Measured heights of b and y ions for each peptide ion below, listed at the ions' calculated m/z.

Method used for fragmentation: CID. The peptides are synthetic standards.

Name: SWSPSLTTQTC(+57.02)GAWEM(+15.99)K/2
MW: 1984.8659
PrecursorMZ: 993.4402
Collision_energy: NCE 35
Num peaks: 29
294.148 2 y2
361.151 2 b3
423.191 5 y3
545.235 4 b5
609.270 15 y4
658.320 4 b6
680.307 4 y5
721.326 13 y12++
737.329 9 y6
759.367 3 b7
764.842 2 y13++
813.369 100 y14++
856.885 65 y15++
860.415 3 b8
897.359 12 y7
998.407 3 y8
1089.521 2 b10
1126.466 9 y9
1227.513 17 y10
1249.552 2 b11
1328.561 23 y11
1377.610 5 b13
1441.645 3 y12
1528.677 2 y13
1563.690 4 b14
1625.730 4 y14
1692.732 3 b15
1712.762 2 y15
1839.768 2 b16

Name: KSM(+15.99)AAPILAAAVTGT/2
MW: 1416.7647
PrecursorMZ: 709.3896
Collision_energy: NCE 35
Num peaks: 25
278.135 3 y3
377.203 5 y4
414.736 2 b8++
434.207 2 b4
448.240 3 y5
450.255 5 b9++
485.773 22 b10++
505.244 25 b5
519.277 5 y6
521.292 67 b11++
570.826 77 b12++
590.314 11 y7
602.297 1 b6
621.350 100 b13++
649.860 37 b14++
703.398 1 y8
715.381 3 b7
828.465 11 b8
899.502 14 b9
913.535 16 y10
970.539 13 b10
984.572 4 y11
1041.576 16 b11
1140.645 32 b12
1241.692 4 b13

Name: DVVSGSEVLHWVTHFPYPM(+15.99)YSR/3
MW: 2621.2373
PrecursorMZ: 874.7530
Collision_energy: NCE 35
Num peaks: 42
286.628 2 y4++
314.171 2 b3
401.203 2 b4
465.213 2 y7++
512.259 3 b10++
538.747 3 y8++
545.257 2 b6
572.250 1 y4
605.299 4 b11++
607.277 6 y9++
657.800 6 y10++
669.302 7 y5
674.299 3 b7
705.357 2 b13++
707.335 5 y11++
773.368 18 b8
800.374 13 y12++
832.366 7 y6
847.420 80 b15++
886.452 2 b9
895.947 2 b16++
925.446 7 y14++
929.419 88 y7
974.980 15 y15++
977.478 6 b17++
1023.511 7 b10
1026.005 2 b18++
1039.501 13 y16++
1076.487 18 y8
1083.017 19 y17++
1099.522 2 b19++
1111.528 42 y18++
1155.044 100 y19++
1181.054 2 b20++
1204.578 43 y20++
1209.590 4 b11
1213.546 3 y9
1224.570 2 b21++
1308.658 7 b12
1314.594 4 y10
1409.706 5 b13
1413.662 2 y11

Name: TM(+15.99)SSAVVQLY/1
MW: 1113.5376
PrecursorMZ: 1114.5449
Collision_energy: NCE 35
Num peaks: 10
423.154 2 b4
494.192 3 b5
522.292 2 y4
593.260 14 b6
621.361 2 y5
692.328 24 b7
779.430 1 y7
820.387 23 b8
866.462 4 y8
933.471 100 b9

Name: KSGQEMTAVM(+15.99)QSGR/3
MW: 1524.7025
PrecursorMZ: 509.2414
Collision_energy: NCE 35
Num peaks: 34
175.119 2 y1
216.134 10 b2
224.119 2 y4++
232.140 12 y2
265.632 5 b5++
297.637 28 y5++
319.172 22 y3
331.152 3 b6++
347.171 48 y6++
381.676 7 b7++
382.690 15 y7++
401.214 7 b4
417.195 17 b8++
433.213 13 y8++
447.231 49 y4
466.729 30 b9++
498.734 8 y9++
530.257 6 b5
540.247 34 b10++
563.255 3 y10++
594.266 100 y5
604.276 27 b11++
627.284 5 y11++
647.792 22 b12++
655.795 10 y12++
661.297 13 b6
676.303 7 b13++
693.335 28 y6
699.311 2 y13++
762.345 12 b7
764.372 10 y7
833.382 36 b8
865.420 5 y8
932.451 14 b9

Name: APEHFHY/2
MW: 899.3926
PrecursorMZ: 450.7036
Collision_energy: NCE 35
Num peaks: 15
169.097 5 b2
182.081 13 y1
298.140 4 b3
302.137 2 y4++
319.140 7 y2
360.167 43 b6++
366.659 7 y5++
415.185 100 y6++
435.199 5 b4
466.208 10 y3
582.267 3 b5
603.267 16 y4
719.326 19 b6
732.310 16 y5
829.363 2 y6

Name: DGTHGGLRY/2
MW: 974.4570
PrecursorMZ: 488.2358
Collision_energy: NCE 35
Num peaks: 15
182.081 2 y1
234.596 2 b5++
274.103 1 b3
338.182 3 y2
351.688 75 y6++
397.699 15 b8++
402.212 14 y7++
411.162 9 b4
430.722 100 y8++
451.266 3 y3
468.184 4 b5
508.288 12 y4
565.309 59 y5
638.289 2 b7
702.368 12 y6

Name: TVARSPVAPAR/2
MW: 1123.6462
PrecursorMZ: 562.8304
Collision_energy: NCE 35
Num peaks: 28
175.119 18 y1
201.123 8 b2
246.156 2 y2
258.150 1 b5++
272.160 5 b3
305.687 2 y6++
343.209 20 y3
349.203 1 y7++
356.211 1 b7++
391.730 2 b8++
414.246 17 y4
427.254 5 y8++
428.262 30 b4
440.256 4 b9++
462.772 11 y9++
475.775 2 b10++
512.307 7 y10++
513.314 5 y5
515.294 15 b5
610.367 76 y6
612.346 3 b6
697.399 81 y7
711.415 21 b7
782.452 100 b8
853.500 2 y8
879.505 3 b9
924.537 2 y9
950.542 55 b10

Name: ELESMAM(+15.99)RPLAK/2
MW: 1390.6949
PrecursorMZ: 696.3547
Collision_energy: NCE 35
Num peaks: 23
218.150 7 y2
243.134 7 b2
372.177 7 b3
428.287 40 y4
467.254 7 y8++
482.715 13 b8++
510.770 73 y9++
531.241 7 b9++
575.291 100 y10++
584.388 53 y5
587.783 20 b10++
590.249 20 b5
623.302 47 b11++
631.833 27 y11++
661.286 47 b6
731.423 27 y6
802.460 53 y7
933.501 20 y8
964.423 27 b8
1020.533 33 y9
1149.575 20 y10
1174.559 13 b10
1245.597 60 b11

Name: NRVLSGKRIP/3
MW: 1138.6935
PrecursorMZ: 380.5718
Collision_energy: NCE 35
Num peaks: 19
116.071 17 y1
185.614 6 b3++
229.155 14 y2
242.156 3 b4++
257.179 8 y4++
271.151 67 b2
285.690 44 y5++
314.182 8 b6++
329.206 72 y6++
370.220 100 b3
385.256 22 y3
435.282 14 y8++
456.280 83 b8++
483.304 56 b4
513.333 81 y9++
513.351 17 y4
570.336 61 b5
627.357 11 b6
657.404 42 y6

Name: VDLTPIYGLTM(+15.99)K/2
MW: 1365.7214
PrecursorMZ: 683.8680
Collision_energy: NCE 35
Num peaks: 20
215.103 3 b2
294.148 1 y2
328.187 5 b3
395.196 3 y3
429.234 24 b4
469.754 8 y8++
508.280 2 y4
520.278 4 y9++
565.301 10 y5
576.820 6 y10++
634.334 1 y11++
639.371 5 b6
728.365 8 y6
802.435 6 b7
841.449 2 y7
938.502 100 y8
972.540 4 b9
1039.549 13 y9
1152.633 3 y10
1220.623 1 b11

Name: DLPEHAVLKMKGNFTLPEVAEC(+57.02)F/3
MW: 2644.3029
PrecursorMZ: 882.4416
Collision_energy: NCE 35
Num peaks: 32
326.117 15 y2
455.159 2 y3
526.197 6 y4
592.273 2 b5
625.265 3 y5
631.850 2 b11++
660.361 1 b12++
663.310 4 b6
717.382 8 b13++
754.308 2 y6
756.364 2 y13++
762.378 7 b7
790.916 8 b14++
821.884 12 y14++
841.440 12 b15++
851.360 40 y7
897.982 64 b16++
942.473 2 y16++
946.509 9 b17++
964.444 5 y8
992.008 3 y17++
1003.557 4 b9
1011.030 15 b18++
1027.526 4 y18++
1060.564 45 b19++
1065.492 2 y9
1096.083 42 b20++
1134.598 2 b10
1160.604 100 b21++
1209.103 14 y21++
1212.561 1 y10
1240.619 8 b22++